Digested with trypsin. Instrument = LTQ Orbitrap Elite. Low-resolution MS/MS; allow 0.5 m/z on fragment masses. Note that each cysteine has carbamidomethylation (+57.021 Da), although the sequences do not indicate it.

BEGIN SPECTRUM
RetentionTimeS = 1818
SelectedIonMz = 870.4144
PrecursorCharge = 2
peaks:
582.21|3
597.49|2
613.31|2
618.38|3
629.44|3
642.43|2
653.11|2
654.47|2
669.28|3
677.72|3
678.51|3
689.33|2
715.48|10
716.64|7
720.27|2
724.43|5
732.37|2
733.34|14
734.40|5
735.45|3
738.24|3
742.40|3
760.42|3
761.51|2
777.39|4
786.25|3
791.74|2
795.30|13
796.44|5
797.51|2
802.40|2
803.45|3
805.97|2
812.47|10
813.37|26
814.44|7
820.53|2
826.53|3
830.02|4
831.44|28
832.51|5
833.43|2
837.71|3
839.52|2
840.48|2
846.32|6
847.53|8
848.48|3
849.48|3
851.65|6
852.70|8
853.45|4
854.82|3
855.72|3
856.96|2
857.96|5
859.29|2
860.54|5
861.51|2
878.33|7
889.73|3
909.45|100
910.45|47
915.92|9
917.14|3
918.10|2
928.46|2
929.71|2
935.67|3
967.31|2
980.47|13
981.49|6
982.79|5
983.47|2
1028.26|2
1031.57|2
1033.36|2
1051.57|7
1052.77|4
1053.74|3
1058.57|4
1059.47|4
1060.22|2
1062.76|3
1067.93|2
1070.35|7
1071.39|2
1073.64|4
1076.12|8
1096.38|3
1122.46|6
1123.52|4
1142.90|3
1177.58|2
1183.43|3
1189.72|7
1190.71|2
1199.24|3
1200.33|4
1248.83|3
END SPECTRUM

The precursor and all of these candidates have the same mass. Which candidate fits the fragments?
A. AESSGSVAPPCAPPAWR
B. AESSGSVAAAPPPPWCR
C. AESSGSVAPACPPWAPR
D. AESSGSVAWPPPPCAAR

B, that is, AESSGSVAAAPPPPWCR. Count of matched b and y ions: 7 for A, 12 for B, 7 for C and 5 for D.

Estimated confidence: 0.99
Peak assignments: 715.48 -> y(5), 812.47 -> y(6), 909.45 -> y(7), 980.47 -> y(8), 1051.57 -> y(9), 689.33 -> b(8), 760.42 -> b(9), 831.44 -> b(10), 928.46 -> b(11), 795.30 -> y(6)-NH3, 742.40 -> b(9)-H2O, 813.37 -> b(10)-H2O, 796.44 -> y(6)-NH3+i, 814.44 -> b(10)-H2O+i, 832.51 -> b(10)+i, 910.45 -> y(7)+i, 981.49 -> y(8)+i